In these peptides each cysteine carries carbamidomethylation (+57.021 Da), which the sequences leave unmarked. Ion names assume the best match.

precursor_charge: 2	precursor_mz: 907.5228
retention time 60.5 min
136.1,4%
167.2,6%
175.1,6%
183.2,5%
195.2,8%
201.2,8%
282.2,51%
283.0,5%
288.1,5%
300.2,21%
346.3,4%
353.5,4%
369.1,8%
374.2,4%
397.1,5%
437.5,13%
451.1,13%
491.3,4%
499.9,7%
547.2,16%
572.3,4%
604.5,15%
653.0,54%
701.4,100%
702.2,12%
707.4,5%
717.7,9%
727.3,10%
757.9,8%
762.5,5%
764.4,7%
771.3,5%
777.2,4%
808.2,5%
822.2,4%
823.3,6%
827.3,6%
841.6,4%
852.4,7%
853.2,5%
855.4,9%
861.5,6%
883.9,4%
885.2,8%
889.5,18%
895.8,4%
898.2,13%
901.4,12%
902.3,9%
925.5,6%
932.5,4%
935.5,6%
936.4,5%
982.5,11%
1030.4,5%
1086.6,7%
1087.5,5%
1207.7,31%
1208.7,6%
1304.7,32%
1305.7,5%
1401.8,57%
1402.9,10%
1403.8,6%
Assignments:
* 175.1 = y1 +R
* 547.2 = y4 +PFQ
* 925.5 = y8
* 982.5 = y9 +G
* 1207.7 = y11 +PQ
* 604.5 = y11^2
* 1304.7 = y12 +P
* 653.0 = y12^2
* 1401.8 = y13 +P
* 701.4 = y13^2
* 757.9 = y14^2 +L
* 201.2 = b2 +LS
* 300.2 = b3 +V
* 889.5 = b9
* 183.2 = b2-H2O
* 282.2 = b3-H2O
* 1208.7 = y11 isotope
* 1305.7 = y12 isotope
* 1402.9 = y13 isotope
Suggested sequence: LSVLPPPQGPAPIPFQR [secure, 99%]
Mods: none
Formula: C86H136N22O21
Monoisotopic mass: 1813.0250 Da
Mass error: +3.3 ppm
Share of listed intensity explained: 61%
Bond coverage: 9 of 16

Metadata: Sample from Sus scrofa domesticus. Recorded for this sample: strain: Duroc; material: seminal plasma extracellular vesicles; method: nano-LC C18, Orbitrap Fusion Lumos, positive mode, data-dependent acquisition. Digestion of the proteins employed trypsin. Tandem mass spectra were obtained by HCD. MS2 resolution: low (0.5 m/z tolerance).